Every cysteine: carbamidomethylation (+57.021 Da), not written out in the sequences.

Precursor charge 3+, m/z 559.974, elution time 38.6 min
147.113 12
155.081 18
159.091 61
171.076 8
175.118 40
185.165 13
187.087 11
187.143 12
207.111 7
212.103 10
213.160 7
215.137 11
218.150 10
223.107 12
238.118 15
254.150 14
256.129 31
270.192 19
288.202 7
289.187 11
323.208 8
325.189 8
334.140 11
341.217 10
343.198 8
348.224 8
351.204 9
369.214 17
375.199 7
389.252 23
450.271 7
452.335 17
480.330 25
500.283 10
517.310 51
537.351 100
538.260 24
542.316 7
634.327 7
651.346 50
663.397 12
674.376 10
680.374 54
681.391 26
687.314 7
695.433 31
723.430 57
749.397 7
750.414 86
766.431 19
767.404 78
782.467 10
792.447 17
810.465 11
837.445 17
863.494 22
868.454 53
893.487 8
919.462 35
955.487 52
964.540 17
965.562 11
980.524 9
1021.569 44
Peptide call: RLPIGWSTSYQTLR (confidence 99%)
Modified residues: none
Formula: C76H120N22O21
Matched intensity: 54%
Backbone bonds with an ion: 11 of 13
From protein: Minichromosome maintenance protein 5 (MCM5, P29496)
Location: 721-734
Neutral mass: 1676.900 Da
Residues the ladder does not order: R1-L2, P3-I4
Explained peaks: b5 537.351; y6 767.404; imm W 159.091; b6 723.430; y5 680.374; y7 868.454; y8 955.487; y4 517.310; y1 175.118; a6 695.433; b4 480.330; y3 389.252; b2 270.192; b7-H2O 792.447; a4 452.335; internal-TL-CO 187.143; b7 810.465; internal-TL 215.137; y4-NH3 500.283; a7 782.467; b9-H2O 980.524; internal-QTL 343.198; internal-QTL-H2O 325.189; y2 288.202; y6-H2O 749.397; y6-H2O(2+) 375.199

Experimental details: organism=Saccharomyces cerevisiae. Sample conditions: method: Orbitrap Fusion Lumos, C-terminal FLAG tag dataset. Cleavage enzyme: trypsin.